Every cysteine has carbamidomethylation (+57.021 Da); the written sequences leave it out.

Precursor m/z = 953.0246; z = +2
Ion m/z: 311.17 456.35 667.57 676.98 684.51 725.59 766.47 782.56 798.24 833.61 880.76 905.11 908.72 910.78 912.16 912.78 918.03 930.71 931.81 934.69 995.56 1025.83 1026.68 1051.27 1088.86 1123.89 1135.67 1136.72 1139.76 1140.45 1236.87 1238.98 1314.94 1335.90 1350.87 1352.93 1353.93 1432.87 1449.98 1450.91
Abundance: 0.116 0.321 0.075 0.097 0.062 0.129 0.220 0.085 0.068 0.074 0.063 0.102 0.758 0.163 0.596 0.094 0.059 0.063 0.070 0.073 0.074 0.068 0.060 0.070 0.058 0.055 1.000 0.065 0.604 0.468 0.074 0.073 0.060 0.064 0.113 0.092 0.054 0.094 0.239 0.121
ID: [Gln->pyro-Glu]-QQALENVNDKLNVPLVK
Estimated confidence: secure, 99%
Molecular formula: C84H141N23O27
Calculated mass: 1904.0367 Da
Backbone bonds with an ion: 11 of 16
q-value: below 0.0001
Residues whose order the peaks leave open: Q1-Q2, L4-E5, P14-K17
Peak annotations:
456.35,y4+
782.56,y7+
910.78,y8+
1025.83,y9+
1139.76,y10+
1238.98,y11+
1352.93,y12+
676.98,y12++
798.24,y14++
833.61,y15++
311.17,b3+
667.57,b6+
766.47,b7+
995.56,b9+
1123.89,b10+
1236.87,b11+
1350.87,b12+
1449.98,b13+
725.59,b13++
1335.90,y12-NH3+
1432.87,b13-NH3+
1353.93,y12+ M+1
1450.91,b13+ M+1

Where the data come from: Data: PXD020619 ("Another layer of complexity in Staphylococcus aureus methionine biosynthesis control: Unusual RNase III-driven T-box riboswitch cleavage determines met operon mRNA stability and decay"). Sample organism: Staphylococcus aureus subsp. aureus str. Newman. Sample details: strain: Newman; material: cells; medium: chemically defined medium without methionine; treatment: methionine addition after methionine deprivation; dose: 10 mM methionine; time: 240 min after methionine addition; method: Orbitrap Elite, label-free. The protein sample was treated with trypsin for digestion. Fragmented by CID. Fragment tolerance: 0.5 m/z.